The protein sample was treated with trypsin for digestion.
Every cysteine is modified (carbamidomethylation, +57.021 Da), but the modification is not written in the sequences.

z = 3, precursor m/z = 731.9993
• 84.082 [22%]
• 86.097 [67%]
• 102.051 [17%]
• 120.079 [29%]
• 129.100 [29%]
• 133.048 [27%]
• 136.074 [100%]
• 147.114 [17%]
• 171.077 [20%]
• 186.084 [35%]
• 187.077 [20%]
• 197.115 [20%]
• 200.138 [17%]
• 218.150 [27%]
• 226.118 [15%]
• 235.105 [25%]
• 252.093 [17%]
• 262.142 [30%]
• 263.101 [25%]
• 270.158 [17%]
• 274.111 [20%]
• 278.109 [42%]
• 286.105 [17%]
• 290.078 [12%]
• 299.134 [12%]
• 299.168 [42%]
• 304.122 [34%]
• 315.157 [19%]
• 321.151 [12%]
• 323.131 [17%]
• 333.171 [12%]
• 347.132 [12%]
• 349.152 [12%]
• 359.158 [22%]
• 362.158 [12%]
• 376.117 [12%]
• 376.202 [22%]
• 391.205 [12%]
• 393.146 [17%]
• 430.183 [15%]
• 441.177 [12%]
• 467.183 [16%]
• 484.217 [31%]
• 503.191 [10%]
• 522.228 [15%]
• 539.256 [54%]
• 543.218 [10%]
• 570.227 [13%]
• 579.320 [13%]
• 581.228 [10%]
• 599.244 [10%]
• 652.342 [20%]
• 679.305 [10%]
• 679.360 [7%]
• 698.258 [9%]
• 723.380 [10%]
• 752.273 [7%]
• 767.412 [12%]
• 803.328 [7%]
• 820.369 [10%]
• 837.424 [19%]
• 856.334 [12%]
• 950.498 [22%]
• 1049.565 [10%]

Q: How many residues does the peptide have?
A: Length: 20 residues.

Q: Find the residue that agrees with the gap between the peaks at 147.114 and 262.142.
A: The spacing of 115.028 matches aspartate (D), whose residue mass is 115.027.

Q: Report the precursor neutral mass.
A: By the relation M = (m/z − 1.00728) × 3, M is 2192.976 Da.

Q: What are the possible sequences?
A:
1) GGAYYSDAACEVINAIYNDK (99%)

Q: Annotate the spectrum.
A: imm(K-NH3) at 84.082; imm(L/I) at 86.097; y1-H2O at 129.100; imm(Y) at 136.074; y1 at 147.114; b3 at 186.084; y2 at 262.142; int. INA at 299.168; b4 at 349.152; y3-NH3 at 359.158; int. IYN at 391.205; int. YND at 393.146; y4-NH3 at 522.228; y4 at 539.256; b6-H2O at 581.228; b6 at 599.244; y5 at 652.342; y6 at 723.380; y7-NH3 at 820.369; y7 at 837.424; b9 at 856.334; y8 at 950.498; y9 at 1049.565